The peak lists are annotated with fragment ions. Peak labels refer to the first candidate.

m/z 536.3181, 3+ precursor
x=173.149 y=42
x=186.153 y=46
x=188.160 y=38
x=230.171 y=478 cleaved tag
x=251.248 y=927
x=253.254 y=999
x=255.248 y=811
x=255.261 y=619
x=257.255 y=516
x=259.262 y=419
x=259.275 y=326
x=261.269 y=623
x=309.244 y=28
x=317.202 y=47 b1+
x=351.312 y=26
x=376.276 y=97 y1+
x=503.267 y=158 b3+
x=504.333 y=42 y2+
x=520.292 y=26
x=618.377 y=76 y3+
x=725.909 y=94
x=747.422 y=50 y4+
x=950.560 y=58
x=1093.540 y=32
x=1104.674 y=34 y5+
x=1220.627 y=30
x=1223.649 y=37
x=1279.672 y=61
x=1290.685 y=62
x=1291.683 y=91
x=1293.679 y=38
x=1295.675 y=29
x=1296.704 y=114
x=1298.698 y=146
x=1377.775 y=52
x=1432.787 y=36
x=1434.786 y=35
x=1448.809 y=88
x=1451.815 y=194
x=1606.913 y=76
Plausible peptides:
#1 (tmt)-SADK(tmt)ENQK(tmt) | 90%
Cleavages seen: 6 of 7
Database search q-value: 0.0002
Species: Mytilus galloprovincialis

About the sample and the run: Species: Mytilus galloprovincialis. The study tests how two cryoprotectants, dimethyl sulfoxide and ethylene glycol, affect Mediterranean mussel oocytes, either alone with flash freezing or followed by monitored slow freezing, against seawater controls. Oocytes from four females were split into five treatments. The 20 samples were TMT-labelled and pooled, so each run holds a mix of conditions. Protease for the digest: trypsin. Which instrument? LTQ Orbitrap Elite.